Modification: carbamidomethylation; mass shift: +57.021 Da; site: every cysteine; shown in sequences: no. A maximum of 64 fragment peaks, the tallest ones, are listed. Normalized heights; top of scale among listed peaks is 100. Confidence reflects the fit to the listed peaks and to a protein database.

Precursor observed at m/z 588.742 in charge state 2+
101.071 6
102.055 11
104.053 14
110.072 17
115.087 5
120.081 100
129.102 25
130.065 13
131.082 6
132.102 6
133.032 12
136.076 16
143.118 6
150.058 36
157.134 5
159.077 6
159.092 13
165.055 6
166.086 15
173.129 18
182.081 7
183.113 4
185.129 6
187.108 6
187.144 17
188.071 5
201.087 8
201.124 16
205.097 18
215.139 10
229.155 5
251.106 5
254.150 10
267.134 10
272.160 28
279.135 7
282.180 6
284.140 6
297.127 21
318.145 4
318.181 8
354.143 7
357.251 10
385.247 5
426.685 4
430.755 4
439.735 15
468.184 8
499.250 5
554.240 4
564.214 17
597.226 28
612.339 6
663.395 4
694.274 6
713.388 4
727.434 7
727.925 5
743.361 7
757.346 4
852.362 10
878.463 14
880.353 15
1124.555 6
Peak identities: 150.06 (y1); 297.13 (y2); 354.14 (b3); 468.18 (b4); 597.23 (b5); 694.27 (b6); 880.35 (b7); 852.36 (a7); 102.06 (imm. E); 104.05 (imm. M); 110.07 (imm. H); 120.08 (imm. F); 159.09 (imm. W)
Peptide matches:
#1 SEHNEPWFM	almost certain, 99%
Modifications: none; Chemical formula: C53H69N13O16S; Monoisotopic mass: 1175.4706 Da; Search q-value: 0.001; Taxon: Homo sapiens; Cleavage: one end was not made by the enzyme

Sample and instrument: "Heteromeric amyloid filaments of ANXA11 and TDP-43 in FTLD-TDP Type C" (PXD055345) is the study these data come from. The sample analysed here came from Homo sapiens. Sample conditions: material: prefrontal cortex, sarkosyl-insoluble filament extract; clinical group: FTLD-TDP type C; extract: sarkosyl-insoluble, chymotrypsin digest; fraction: 3. The digest was prepared with chymotrypsin. The fragmentation method was HCD, and the measurements were made on Q Exactive Plus.